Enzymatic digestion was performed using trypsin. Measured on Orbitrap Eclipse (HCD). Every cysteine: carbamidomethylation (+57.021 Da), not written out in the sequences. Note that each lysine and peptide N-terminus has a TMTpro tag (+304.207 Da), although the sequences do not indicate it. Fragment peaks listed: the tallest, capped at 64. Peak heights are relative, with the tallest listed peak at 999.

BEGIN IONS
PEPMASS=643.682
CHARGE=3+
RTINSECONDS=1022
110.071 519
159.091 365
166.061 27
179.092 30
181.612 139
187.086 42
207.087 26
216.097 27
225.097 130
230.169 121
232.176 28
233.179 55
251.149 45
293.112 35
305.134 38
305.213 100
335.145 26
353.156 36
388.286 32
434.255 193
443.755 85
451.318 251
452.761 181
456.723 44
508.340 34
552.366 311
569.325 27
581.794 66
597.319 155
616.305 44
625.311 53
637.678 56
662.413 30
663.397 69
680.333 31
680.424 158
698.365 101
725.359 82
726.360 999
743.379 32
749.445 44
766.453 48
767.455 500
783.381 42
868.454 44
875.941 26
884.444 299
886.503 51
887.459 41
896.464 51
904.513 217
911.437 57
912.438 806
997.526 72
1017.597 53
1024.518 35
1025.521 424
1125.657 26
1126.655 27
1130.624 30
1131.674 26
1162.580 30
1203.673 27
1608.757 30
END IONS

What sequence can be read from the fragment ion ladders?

For precursor m/z 643.682 and charge 3+: neutral mass 1928.024 Da.

Series: y; read from: C-terminus; start: water plus a proton (19.018):
y1 451.318: +432.300 = K(+304.21)
y2 552.366: +101.048 = T
y3 680.424: +128.058 = Q
y4 767.455: +87.031 = S
y5 904.513: +137.058 = H
y6 1017.597: +113.084 = L/I
y7 1203.673: +186.076 = W
The gap from the last y ion to the whole peptide (MH+) is 725.36, which corresponds to an open gap

Beginning at a proton (1.007), read the b ions from the N-terminus:
b1 434.255: +433.248 = E with the terminal +304.21
b2 597.319: +163.064 = Y
b3 726.360: +129.041 = E
b4 912.438: +186.078 = W
b5 1025.521: +113.083 = L/I
b6 1162.580: +137.059 = H

The peptide matched here is EYEWIHSQTK; its mass is calculated as 1928.029 Da. These steps cannot tell L from I.

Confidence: 99%
Peak assignments: 110.071 -> imm. H, 159.091 -> imm. W, 207.087 -> int. HS-H2O, 216.097 -> int. SQ, 225.097 -> int. HS, 251.149 -> int. IH, 293.112 -> int. YE, 305.213 -> whole tag, 335.145 -> int. HSQ-H2O, 353.156 -> int. HSQ, 434.255 -> b(1)+, 443.755 -> y(5)-H2O++, 451.318 -> y(1)+, 452.761 -> y(5)++, 552.366 -> y(2)+, 569.325 -> a(2)+, 581.794 -> b(6)++, 597.319 -> b(2)+, 616.305 -> b(7)-H2O++, 625.311 -> b(7)++, 637.678 -> parent-H2O+++, 662.413 -> y(3)-H2O+, 663.397 -> y(3)-NH3+, 680.333 -> b(8)-H2O++, 680.424 -> y(3)+, 698.365 -> a(3)+, 726.360 -> b(3)+, 749.445 -> y(4)-H2O+, 767.455 -> y(4)+, 884.444 -> a(4)+, 886.503 -> y(5)-H2O+, 904.513 -> y(5)+, 912.438 -> b(4)+, 997.526 -> a(5)+, 1017.597 -> y(6)+, 1025.521 -> b(5)+, 1162.580 -> b(6)+, 1203.673 -> y(7)+